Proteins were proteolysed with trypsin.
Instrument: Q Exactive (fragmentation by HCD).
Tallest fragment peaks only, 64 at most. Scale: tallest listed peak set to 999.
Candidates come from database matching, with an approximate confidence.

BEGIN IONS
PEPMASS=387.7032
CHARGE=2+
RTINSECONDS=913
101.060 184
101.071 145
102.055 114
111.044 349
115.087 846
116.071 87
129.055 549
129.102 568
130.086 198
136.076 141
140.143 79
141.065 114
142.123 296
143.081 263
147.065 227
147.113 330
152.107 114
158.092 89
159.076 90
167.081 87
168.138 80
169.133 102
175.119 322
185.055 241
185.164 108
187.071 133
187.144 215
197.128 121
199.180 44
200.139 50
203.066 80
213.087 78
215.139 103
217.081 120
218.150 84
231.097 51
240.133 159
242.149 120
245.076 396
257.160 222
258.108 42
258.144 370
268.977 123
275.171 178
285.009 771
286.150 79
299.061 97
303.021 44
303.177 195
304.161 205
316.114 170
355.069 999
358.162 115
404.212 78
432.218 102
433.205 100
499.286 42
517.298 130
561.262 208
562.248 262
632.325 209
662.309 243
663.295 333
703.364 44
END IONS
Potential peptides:
1. AADEIQK [98%]
Theoretical neutral mass: 773.3919 Da; Error: -0.1 ppm; Matched intensity: 31%; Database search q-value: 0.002; Source protein: Ground-like domain-containing protein (A0A7I4YX00); Protein positions: 52-58; Species: Haemonchus contortus; Precursor neutral mass: 773.392 Da; Residues the ladder does not order: E4-I5
Peaks accounted for: a2+ 115.09; y1-H2O+ 129.10; y2-NH3+ 258.14; y1+ 147.11; b2+ 143.08; y2-H2O+ 257.16; y5+ 632.33; y1-NH3+ 130.09; y2+ 275.17; int. ADE 316.11; imm Q 101.07; y4+ 517.30; int. DEI 358.16; imm E 102.06; y6+ 703.36; y4-H2O+ 499.29; b3+ 258.11